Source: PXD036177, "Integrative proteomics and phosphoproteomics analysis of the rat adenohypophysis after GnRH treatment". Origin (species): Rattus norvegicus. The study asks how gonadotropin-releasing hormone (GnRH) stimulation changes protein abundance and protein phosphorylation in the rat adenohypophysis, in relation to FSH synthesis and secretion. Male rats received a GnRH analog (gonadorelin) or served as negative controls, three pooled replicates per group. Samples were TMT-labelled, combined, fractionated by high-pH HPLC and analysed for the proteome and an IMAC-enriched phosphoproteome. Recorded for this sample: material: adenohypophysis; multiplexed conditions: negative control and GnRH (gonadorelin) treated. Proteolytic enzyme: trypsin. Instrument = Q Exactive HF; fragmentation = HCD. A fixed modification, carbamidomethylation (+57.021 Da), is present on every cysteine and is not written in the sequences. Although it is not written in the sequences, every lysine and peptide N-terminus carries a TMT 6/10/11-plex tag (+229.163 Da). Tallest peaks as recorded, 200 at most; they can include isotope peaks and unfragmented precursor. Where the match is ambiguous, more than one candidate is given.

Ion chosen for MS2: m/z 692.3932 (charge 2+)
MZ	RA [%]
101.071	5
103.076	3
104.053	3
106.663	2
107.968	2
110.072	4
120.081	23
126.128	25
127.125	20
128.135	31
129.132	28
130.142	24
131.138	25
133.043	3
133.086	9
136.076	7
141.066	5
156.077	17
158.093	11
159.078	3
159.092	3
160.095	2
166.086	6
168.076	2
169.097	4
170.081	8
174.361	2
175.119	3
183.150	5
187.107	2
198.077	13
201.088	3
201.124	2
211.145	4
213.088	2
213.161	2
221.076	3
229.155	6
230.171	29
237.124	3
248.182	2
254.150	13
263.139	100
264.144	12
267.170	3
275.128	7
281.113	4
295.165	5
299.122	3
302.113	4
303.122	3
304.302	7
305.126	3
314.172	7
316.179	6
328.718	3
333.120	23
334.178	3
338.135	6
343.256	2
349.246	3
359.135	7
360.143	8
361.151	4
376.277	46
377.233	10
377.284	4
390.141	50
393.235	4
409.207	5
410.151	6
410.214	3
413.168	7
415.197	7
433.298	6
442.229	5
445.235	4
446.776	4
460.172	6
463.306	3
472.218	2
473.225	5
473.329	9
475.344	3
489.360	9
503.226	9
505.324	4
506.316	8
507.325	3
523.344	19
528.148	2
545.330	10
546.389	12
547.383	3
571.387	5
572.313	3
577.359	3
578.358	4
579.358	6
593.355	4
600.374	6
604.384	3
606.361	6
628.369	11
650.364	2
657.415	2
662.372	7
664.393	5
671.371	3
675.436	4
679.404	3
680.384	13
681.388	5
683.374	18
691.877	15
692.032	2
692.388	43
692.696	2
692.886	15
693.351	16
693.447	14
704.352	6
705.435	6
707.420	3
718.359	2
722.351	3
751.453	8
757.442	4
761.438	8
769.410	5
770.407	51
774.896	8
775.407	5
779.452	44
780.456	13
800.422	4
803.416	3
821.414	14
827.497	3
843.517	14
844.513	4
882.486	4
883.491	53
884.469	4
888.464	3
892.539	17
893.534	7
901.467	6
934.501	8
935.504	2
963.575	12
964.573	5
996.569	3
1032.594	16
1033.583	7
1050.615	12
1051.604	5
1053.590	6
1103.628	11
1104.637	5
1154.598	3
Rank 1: YLSSVLASAPF (high, 99%)
Chemical formula: C63[13C]4H103N12[15N]O18 | Calculated monoisotopic mass: 1382.7649 Da | Error: +5.0 ppm | Share of listed intensity explained: 40% | Bonds covered: 10 of 10 | Source protein: Proline rich 12 (Prr12, A0A0G2K5M6) | Precursor neutral mass: 1382.772 Da | Order not fixed by the main ion series: none
Annotation: y1 (166.086) | y2 (263.139) | y3 (334.178) | b1 (393.235) | b2 (506.316) | b3 (593.355) | b4 (680.384) | b5 (779.452) | b6 (892.539) | b7 (963.575) | b8 (1050.615) | b4-H2O (662.372) | b5-H2O (761.438) | b8-H2O (1032.594) | b9-H2O (1103.628) | a5 (751.453) | precursor(2+) (692.388) | immonium F (120.081) | immonium Y (136.076) | tag ion (230.171) | reporter (126.128) | reporter (127.125) | reporter (128.135) | reporter (129.132) | reporter (130.142) | reporter (131.138) | y2 13C (264.144) | b2 13C (507.325) | b4 13C (681.388) | precursor(2+) 13C (692.886) | b5 13C (780.456) | b6 13C (893.534) | b7 13C (964.573) | b9-H2O 13C (1104.637)